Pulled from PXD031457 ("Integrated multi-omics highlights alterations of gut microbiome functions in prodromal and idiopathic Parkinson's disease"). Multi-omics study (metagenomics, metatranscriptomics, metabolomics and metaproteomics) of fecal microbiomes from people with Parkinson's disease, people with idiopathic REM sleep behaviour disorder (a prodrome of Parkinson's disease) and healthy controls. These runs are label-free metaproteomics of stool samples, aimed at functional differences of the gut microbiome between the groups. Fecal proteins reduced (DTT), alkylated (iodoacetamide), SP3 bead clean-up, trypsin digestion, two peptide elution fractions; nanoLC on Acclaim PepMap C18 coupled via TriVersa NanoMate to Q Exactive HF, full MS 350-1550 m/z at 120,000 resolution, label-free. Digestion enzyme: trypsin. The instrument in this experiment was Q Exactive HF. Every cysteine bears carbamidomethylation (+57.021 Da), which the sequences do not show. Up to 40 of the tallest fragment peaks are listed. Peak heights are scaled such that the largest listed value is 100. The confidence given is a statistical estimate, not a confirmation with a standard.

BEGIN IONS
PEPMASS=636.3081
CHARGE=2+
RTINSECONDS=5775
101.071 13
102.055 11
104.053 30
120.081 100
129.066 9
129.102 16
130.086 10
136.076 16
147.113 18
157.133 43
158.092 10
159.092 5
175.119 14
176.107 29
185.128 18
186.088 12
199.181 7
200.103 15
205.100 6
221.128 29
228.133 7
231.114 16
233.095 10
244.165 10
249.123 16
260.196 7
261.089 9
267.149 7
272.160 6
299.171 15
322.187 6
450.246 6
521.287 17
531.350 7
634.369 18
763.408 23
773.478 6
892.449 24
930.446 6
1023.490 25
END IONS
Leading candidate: FTMEELAQFR 0.99
Modifications: none
Molecular formula: C57H86N14O17S
Theoretical neutral mass: 1270.6016 Da
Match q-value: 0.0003
Neutral mass: 1270.602 Da
Residues whose order the peaks leave open: F1-T2
Peaks accounted for: 101.07: imm(Q), 102.06: imm(E), 104.05: imm(M), 120.08: imm(F), 157.13: int. LA-CO, 158.09: y1-NH3, 175.12: y1, 185.13: int. LA, 200.10: int. AQ, 205.10: int. TM-CO, 221.13: a2, 231.11: b2-H2O, 233.10: int. TM, 249.12: b2, 261.09: int. ME, 322.19: y2, 450.25: y3, 521.29: y4, 634.37: y5, 763.41: y6, 892.45: y7, 1023.49: y8